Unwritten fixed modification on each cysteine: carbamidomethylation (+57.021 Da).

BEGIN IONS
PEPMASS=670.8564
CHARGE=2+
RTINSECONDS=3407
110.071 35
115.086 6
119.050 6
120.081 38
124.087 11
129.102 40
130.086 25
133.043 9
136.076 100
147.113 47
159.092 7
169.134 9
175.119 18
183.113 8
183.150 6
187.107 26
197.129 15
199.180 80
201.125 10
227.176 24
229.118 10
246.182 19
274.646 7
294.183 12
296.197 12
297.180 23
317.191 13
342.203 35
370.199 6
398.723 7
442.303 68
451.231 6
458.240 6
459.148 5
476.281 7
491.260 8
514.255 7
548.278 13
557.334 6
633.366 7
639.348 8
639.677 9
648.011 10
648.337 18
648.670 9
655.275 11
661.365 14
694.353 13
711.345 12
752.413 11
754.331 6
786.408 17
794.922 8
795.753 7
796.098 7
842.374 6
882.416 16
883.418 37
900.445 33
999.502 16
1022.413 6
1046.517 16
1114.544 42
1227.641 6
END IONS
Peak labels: 147.113 (y1 +K), 246.182 (y2 +V), 442.303 (y4 +PV), 557.334 (y5 +D), 786.408 (y7 +DN), 900.445 (y8 +N), 999.502 (y9 +V), 1114.544 (y10 +D), 1227.641 (y11 +L), 227.176 (b2 +LL), 342.203 (b3 +D), 129.102 (y1-H2O), 130.086 (y1-NH3), 883.418 (y8-NH3), 491.260 (y9-H2O++), 199.180 (a2), 169.134 (int PV-CO), 197.129 (int PV), 201.125 (int LD-CO), 229.118 (int LD), 296.197 (int PVV), 459.148 (int NDND)
Sequence: LLDVNDNDPVVK [99%]
Molecular formula: C58H97N15O21
Theoretical neutral mass: 1339.6983 Da
Explained intensity: 50%
From protein: Protocadherin Fat 4 (FAT4, Q6V0I7)
Location: 343-354
Taxon: Homo sapiens
Neutral mass: 1339.698 Da
Cleavage: one end was not made by the enzyme
Order not fixed by the main ion series: D6-N7, P9-V10

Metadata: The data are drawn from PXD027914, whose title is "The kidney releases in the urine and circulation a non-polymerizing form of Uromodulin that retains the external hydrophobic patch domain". The sample analysed here came from Homo sapiens. Proteins were cut into peptides with trypsin. Spectra were acquired by HCD fragmentation.